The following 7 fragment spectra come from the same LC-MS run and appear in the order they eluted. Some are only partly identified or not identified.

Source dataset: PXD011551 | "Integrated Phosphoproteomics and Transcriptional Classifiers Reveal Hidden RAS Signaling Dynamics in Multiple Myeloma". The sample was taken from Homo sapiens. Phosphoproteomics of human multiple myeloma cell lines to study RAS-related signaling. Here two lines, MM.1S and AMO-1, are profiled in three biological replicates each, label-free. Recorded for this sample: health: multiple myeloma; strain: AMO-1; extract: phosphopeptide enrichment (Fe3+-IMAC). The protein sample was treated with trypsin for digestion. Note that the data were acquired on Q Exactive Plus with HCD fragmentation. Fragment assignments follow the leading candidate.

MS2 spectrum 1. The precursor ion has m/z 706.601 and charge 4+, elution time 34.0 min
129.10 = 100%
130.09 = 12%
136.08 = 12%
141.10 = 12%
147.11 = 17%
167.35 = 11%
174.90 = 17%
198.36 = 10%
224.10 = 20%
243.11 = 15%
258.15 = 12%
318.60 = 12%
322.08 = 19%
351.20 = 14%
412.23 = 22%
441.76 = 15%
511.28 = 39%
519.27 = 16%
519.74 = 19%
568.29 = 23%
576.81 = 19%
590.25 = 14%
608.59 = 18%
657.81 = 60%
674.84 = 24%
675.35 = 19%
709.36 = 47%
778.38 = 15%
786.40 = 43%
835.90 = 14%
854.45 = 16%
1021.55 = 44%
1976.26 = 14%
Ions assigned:
* 147.11 = y1
* 412.23 = y3
* 1021.55 = y9
* 511.28 = y9^2+
* 674.84 = y12^2+
* 576.81 = b11^2+
* 129.10 = y1-H2O
* 130.09 = y1-NH3
* 258.15 = y2-NH3
* 709.36 = y13-H3PO4^2+
* 786.40 = y15-H3PO4^2+
* 568.29 = b11-NH3^2+
* 243.11 = internal NGA
ID: KNQKPSQVNGAPGS[Phospho]PTEPAGQKQHQK selected as M+2
Conf.: about even, 60%
Next best: something else (about even, 40%)

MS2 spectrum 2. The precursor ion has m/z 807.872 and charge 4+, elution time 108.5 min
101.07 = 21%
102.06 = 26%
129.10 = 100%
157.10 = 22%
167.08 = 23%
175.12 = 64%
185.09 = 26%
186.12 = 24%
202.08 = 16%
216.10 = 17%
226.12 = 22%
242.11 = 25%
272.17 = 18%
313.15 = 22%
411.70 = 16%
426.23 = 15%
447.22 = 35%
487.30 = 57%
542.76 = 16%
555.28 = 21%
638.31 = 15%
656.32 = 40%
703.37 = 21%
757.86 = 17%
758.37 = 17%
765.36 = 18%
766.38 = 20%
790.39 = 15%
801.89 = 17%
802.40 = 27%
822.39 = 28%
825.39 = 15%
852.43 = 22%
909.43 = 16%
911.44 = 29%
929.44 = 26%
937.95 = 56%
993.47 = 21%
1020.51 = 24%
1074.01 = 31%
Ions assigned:
* 175.12 = y1
* 487.30 = y4
* 703.37 = y6
* 1020.51 = y9
* 185.09 = b2
* 242.11 = b3
* 313.15 = b4
* 426.23 = b5
* 555.28 = b6
* 656.32 = b7
* 911.44 = b10
* 766.38 = y14-H3PO4^2+
* 801.89 = y15-H3PO4^2+
* 852.43 = y16-H3PO4^2+
* 909.43 = y17-H3PO4^2+
* 937.95 = y18-H3PO4^2+
* 1074.01 = y21-H3PO4^2+
* 167.08 = b2-H2O
* 638.31 = b7-H2O
* 822.39 = b9-H2O
* 157.10 = a2
* 186.12 = internal GK
* 216.10 = internal SQ
* 226.12 = internal PGA
* 101.07 = Q immonium
* 102.06 = E immonium
* 802.40 = y15-H3PO4^2+ 13C
ID: SPGALETPSAAGSQGNTAS[Phospho]QGKEGPYSEPSKR selected as M+2
Conf.: highly likely, 95%

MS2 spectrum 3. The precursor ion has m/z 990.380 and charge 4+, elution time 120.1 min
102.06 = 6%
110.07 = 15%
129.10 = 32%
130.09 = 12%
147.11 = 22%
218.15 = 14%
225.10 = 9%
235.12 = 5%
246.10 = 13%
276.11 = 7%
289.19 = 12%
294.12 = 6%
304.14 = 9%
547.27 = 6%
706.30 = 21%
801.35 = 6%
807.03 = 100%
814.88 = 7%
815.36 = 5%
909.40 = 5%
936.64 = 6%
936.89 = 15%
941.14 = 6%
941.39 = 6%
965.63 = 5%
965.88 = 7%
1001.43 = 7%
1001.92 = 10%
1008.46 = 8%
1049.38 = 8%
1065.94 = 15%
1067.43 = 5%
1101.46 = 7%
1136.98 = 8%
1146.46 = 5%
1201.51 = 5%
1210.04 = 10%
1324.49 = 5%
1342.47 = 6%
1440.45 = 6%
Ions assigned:
* 147.11 = y1
* 218.15 = y2
* 289.19 = y3
* 547.27 = y5
* 706.30 = y12^2+
* 1210.04 = y21^2+
* 807.03 = y21^3+
* 225.10 = b2
* 129.10 = y1-H2O
* 130.09 = y1-NH3
* 1201.51 = y21-NH3^2+
* 294.12 = b3-H3PO4
* 235.12 = internal PH
* 102.06 = E immonium
* 110.07 = H immonium
ID: HSS[Phospho]PHQS[Phospho]EDEEDPRNGPLEEDGERYDEDEEAAK selected as M+2
Conf.: about even, 50%
Next best: HSS[Phospho]PHQS[Phospho]EDEEDPRN[Deamidated]GPLEEDGERYDEDEEAAK selected as M+1 (less likely, 35%); HSS[Phospho]PHQ[Deamidated]S[Phospho]EDEEDPRNGPLEEDGERYDEDEEAAK selected as M+1 (less likely, 5%)

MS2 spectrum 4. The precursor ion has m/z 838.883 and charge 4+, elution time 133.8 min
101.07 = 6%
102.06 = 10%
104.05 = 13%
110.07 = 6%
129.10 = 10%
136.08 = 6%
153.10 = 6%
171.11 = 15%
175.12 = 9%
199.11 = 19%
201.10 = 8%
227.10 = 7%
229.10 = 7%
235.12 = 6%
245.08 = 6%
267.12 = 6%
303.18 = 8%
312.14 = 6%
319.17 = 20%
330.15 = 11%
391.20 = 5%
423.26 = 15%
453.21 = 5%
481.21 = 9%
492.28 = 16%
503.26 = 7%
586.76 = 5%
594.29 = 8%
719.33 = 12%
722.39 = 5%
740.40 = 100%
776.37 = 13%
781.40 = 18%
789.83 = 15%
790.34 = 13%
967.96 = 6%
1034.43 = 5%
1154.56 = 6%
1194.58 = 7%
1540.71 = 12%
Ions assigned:
* 175.12 = y1
* 319.17 = y3
* 781.40 = y7
* 391.20 = y7^2+
* 1154.56 = y11
* 776.37 = y14^2+
* 199.11 = b2
* 330.15 = b3
* 719.33 = y13-NH3^2+
* 967.96 = y18-H3PO4^2+
* 1194.58 = y22-H3PO4^2+
* 312.14 = b3-H2O
* 171.11 = a2
* 101.07 = Q immonium
* 104.05 = M immonium
* 110.07 = H immonium
* 136.08 = Y immonium
ID: TPMYGSQTPLQDGSRT[Phospho]PHYGSQTPLHDGSR selected as M+1
Conf.: about even, 45%
Next best: TPMYGSQTPLQDGS[Phospho]RTPHYGSQTPLHDGSR selected as M+1 (less likely, 35%); something else (less likely, 20%)

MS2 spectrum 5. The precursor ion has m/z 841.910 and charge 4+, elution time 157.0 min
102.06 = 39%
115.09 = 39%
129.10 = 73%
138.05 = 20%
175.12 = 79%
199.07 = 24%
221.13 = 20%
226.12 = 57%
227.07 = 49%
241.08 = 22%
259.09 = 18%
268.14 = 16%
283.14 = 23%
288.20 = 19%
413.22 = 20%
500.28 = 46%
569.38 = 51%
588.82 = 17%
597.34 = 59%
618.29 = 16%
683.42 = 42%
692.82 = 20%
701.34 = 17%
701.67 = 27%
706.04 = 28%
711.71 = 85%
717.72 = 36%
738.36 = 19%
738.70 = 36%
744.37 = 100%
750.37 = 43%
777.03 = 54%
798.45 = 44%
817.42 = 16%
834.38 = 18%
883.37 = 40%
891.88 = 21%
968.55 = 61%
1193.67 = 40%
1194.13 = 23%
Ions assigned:
* 175.12 = y1
* 288.20 = y2
* 569.38 = y5
* 683.42 = y6
* 798.45 = y7
* 968.55 = y9
* 1193.67 = y11
* 597.34 = y11^2+
* 413.22 = b3
* 891.88 = b16^2+
* 588.82 = y11-NH3^2+
* 268.14 = b2-NH3
* 701.34 = b13-H3PO4^2+
* 883.37 = b16-NH3^2+
* 283.14 = internal PQG
* 102.06 = E immonium
ID: QRQPPGTQQSHSS[Phospho]PGEITSSPQGLDNPALLR selected as M+1
Conf.: about even, 40%
Next best: QRQPPGTQQS[Phospho]HSSPGEITSSPQGLDNPALLR selected as M+1 (less likely, 20%); QRQPPGTQQSHS[Phospho]SPGEITSSPQGLDNPALLR selected as M+1 (less likely, 15%); QRQPPGT[Phospho]QQSHSSPGEITSSPQGLDNPALLR selected as M+1 (less likely, 15%)

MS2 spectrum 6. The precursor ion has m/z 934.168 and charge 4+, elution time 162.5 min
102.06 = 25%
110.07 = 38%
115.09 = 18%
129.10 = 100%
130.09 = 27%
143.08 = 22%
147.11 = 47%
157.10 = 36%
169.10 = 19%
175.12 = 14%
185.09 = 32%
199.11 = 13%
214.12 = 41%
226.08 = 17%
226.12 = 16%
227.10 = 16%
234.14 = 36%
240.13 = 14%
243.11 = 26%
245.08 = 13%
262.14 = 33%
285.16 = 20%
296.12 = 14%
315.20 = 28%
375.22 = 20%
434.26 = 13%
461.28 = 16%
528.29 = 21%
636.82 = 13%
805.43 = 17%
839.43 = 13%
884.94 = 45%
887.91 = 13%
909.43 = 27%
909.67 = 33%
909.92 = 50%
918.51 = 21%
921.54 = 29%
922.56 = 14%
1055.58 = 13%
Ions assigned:
* 147.11 = y1
* 234.14 = y2
* 434.26 = y4
* 805.43 = y7
* 918.51 = y8
* 1055.58 = y9
* 528.29 = y9^2+
* 185.09 = b2
* 129.10 = y1-H2O
* 130.09 = y1-NH3
* 296.12 = b3-H2O
* 157.10 = a2
* 909.43 = prec-H3PO4^4+
* 102.06 = E immonium
* 110.07 = H immonium
* 909.67 = prec-H3PO4^4+ 13C
* 909.92 = prec-H3PO4^4+ 13C2
ID: SPEGEQEDRPGLHAYEKEDS[Phospho]DEVHLEELSLSK selected as M+1
Conf.: less likely, 25%
Next best: S[Phospho]PEGEQEDRPGLHAYEKEDSDEVHLEELSLSK selected as M+1 (less likely, 20%); SPEGEQEDRPGLHAY[Phospho]EKEDSDEVHLEELSLSK selected as M+1 (less likely, 5%); something else (about even, 50%)

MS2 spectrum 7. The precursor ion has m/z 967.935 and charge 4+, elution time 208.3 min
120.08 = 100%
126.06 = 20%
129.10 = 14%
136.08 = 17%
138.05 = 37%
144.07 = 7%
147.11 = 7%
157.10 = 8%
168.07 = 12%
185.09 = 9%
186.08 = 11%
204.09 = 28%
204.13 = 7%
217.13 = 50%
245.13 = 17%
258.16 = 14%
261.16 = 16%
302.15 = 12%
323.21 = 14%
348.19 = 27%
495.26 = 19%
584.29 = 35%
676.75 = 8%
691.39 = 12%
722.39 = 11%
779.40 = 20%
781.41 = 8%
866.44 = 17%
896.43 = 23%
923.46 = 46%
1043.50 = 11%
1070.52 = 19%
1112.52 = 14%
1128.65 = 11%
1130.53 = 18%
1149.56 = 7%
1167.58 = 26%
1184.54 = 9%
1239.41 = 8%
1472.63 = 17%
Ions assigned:
* 147.11 = y1
* 204.13 = y2
* 261.16 = y3
* 348.19 = y4
* 495.26 = y5
* 722.39 = y8
* 779.40 = y9
* 866.44 = y10
* 923.46 = y11
* 1070.52 = y12
* 1167.58 = y13
* 584.29 = y13^2+
* 258.16 = b2
* 1239.41 = b10
* 676.75 = b11^2+
* 1472.63 = b25^2+
* 129.10 = y1-H2O
* 1149.56 = y13-H2O
* 1184.54 = b21-H3PO4^2+
* 157.10 = internal SP-CO
* 185.09 = internal SP
* 217.13 = internal PF-CO
* 245.13 = internal PF
* 302.15 = internal PFG
* 323.21 = internal PPK
* 120.08 = F immonium
ID: RTPS[Phospho]DDEEDNLFAPPKLTDEDFSPFGSGGGLFSGGK selected as M+2
Conf.: more likely than not, 80%
Next best: RT[Phospho]PSDDEEDNLFAPPKLTDEDFSPFGSGGGLFSGGK selected as M+2 (less likely, 5%)